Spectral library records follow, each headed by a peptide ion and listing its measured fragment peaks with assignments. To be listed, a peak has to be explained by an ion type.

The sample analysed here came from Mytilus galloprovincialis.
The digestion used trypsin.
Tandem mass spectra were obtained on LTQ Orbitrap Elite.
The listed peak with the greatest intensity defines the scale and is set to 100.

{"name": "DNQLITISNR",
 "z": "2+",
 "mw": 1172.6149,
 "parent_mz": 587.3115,
 "peaks": [[101.070, 36.5, "Q immonium"], [158.092, 16.6, "y1-NH3+"], [175.118, 45.1, "y1+"], [187.143, 37.8, "IT-CO internal"], [197.127, 18.1, "IT-H2O internal"], [202.081, 30.4, "a2+"], [212.065, 18.6, "b2-H2O+"], [213.049, 19.8, "b2-NH3+"], [215.138, 23.6, "IT internal"], [227.174, 12.4, "LI internal"], [230.076, 72.2, "b2+"], [272.134, 23.3, "y2-NH3+"], [310.211, 12.3, "LIT-H2O internal"], [328.221, 11.9, "LIT internal"], [341.107, 34.4, "b3-NH3+"], [358.134, 37.1, "b3+"], [359.165, 38.0, "y3-NH3+"], [376.192, 37.6, "y3+"], [489.276, 25.3, "y4+"], [590.322, 100.0, "y5+"], [685.397, 13.9, "y6-H2O+"], [703.406, 88.5, "y6+"], [816.490, 43.6, "y7+"], [927.522, 12.1, "y8-NH3+"]]}
Probability correct: 99%

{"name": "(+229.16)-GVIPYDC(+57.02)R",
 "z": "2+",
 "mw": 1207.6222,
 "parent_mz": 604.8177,
 "peaks": [[133.043, 8.8, "C(cam) immonium"], [136.076, 6.4, "Y immonium"], [158.092, 9.4, "y1-NH3+"], [175.119, 20.9, "y1+"], [230.170, 64.6, "cleaved tag"], [259.197, 5.9, "a1+"], [287.191, 25.3, "b1+"], [318.123, 17.3, "y2-NH3+"], [335.149, 100.0, "y2+"], [358.265, 34.5, "a2+"], [376.150, 16.1, "PYD internal"], [386.260, 65.2, "b2+"], [433.149, 4.4, "y3-NH3+"], [471.349, 10.8, "a3+"], [499.343, 49.1, "b3+"], [693.265, 17.2, "y5-NH3+"], [710.292, 21.0, "y5+"], [823.372, 5.0, "y6+"], [874.486, 7.9, "b6+"], [1208.629, 4.5, "prec+"]]}
Probability correct: 99%

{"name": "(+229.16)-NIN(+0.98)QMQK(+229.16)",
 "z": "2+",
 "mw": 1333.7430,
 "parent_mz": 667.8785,
 "peaks": [[230.170, 100.0, "cleaved tag"], [316.218, 18.2, "a1+"], [344.213, 53.1, "b1+"], [376.276, 28.7, "y1+"], [429.302, 13.8, "a2+"], [457.297, 17.0, "b2+"], [504.334, 16.4, "y2+"], [555.296, 4.2, "b3-NH3+"], [572.324, 48.6, "b3+"], [635.374, 17.2, "y3+"], [700.381, 11.7, "b4+"], [746.405, 8.3, "y4-NH3+"], [763.433, 28.2, "y4+"], [831.424, 6.1, "b5+"], [878.460, 12.7, "y5+"], [1334.749, 13.0, "prec+"]]}
Probability correct: 99%